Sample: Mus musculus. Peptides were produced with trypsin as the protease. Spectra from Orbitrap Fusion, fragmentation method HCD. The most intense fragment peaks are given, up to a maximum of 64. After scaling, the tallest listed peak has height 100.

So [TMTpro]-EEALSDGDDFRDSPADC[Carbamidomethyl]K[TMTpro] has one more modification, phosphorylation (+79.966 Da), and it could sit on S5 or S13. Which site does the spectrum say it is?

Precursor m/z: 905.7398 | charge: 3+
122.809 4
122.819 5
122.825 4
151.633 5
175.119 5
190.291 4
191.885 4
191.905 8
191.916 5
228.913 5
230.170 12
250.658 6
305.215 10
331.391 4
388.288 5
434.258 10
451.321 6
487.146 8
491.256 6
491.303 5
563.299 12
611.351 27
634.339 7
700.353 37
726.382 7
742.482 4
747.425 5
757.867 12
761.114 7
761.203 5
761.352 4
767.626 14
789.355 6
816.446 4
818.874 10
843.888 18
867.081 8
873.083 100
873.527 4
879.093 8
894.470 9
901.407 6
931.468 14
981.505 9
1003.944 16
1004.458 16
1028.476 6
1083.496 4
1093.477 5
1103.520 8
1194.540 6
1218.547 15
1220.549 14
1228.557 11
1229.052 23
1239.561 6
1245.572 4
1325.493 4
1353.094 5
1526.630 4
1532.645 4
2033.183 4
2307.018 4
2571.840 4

Fits S5, not S13: y9++ at 700.353, y10++ at 757.867 and y12++ at 843.888. The modification sits at S5, so the peptide is [TMTpro]-EEALS[Phospho]DGDDFRDSPADC[Carbamidomethyl]K[TMTpro].

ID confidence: secure, 99%
What each peak is: p-H3PO4+++ 873.083, y9++ 700.353, y2 611.351, y12++ 843.888, b16-H3PO4++ 1003.944, b9-H3PO4 1218.547, b6-H3PO4 931.468, b2 563.299, y10++ 757.867, b1 434.258, cleaved tag 305.215, b12-H3PO4++ 818.874, y6 981.505, y5 894.470, b8-H3PO4 1103.520, b3 634.339, y3 726.382, y1 451.321, y13++ 901.407, y6++ 491.256, b4 747.425, b5-H3PO4 816.446, b11-H3PO4++ 761.352